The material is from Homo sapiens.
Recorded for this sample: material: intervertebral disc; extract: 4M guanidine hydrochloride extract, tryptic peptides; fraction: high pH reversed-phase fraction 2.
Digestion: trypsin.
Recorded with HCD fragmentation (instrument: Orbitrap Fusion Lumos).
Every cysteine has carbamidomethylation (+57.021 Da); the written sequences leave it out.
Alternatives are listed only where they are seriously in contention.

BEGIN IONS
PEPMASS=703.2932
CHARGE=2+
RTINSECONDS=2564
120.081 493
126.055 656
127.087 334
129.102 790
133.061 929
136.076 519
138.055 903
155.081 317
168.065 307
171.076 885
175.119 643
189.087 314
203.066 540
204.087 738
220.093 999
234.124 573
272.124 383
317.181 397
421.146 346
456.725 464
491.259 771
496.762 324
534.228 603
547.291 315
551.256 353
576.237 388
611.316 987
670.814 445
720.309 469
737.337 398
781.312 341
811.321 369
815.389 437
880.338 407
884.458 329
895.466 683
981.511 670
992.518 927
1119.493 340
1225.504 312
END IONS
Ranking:
1) QDGHLWCSTTSN | 90%
Formula: C57H84N18O22S
Mass error: -0.7 ppm
Explained intensity: 24%
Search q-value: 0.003
Neutral mass: 1404.572 Da
Explained peaks:
ion	m/z
y1	133.061
y2-NH3	203.066
y2	220.093
b4-NH3	421.146
b5-NH3	534.228
b5	551.256
b6-NH3	720.309
b6	737.337
b7-NH3	880.338